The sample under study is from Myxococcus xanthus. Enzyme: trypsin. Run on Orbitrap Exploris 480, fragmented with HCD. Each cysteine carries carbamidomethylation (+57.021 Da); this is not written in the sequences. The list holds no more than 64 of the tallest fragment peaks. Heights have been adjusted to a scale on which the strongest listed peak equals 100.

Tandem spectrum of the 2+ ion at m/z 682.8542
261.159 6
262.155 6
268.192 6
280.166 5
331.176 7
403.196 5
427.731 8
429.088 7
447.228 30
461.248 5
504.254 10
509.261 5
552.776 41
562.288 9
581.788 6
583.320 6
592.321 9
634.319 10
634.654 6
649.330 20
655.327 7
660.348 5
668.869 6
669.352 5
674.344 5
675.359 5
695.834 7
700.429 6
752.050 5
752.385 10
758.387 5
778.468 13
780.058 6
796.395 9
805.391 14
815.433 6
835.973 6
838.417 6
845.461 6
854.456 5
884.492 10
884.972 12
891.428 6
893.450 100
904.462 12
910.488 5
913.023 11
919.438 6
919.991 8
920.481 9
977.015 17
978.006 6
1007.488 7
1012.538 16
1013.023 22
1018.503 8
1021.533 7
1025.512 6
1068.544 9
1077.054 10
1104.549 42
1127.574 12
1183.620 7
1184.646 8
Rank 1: FIPNPFSTASGAR, 0.99
Formula: C62H93N17O18
Calculated mass: 1363.6884 Da
Precursor error: +4.0 ppm
Matched intensity: 42%
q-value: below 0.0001
Ions assigned: 461.248 = y5 | 562.288 = y6 | 649.330 = y7 | 796.395 = y8 | 893.450 = y9 | 447.228 = y9^2 | 1007.488 = y10 | 504.254 = y10^2 | 1104.549 = y11 | 552.776 = y11^2 | 261.159 = b2 | 904.462 = b8 | 674.344 = precursor-NH3^2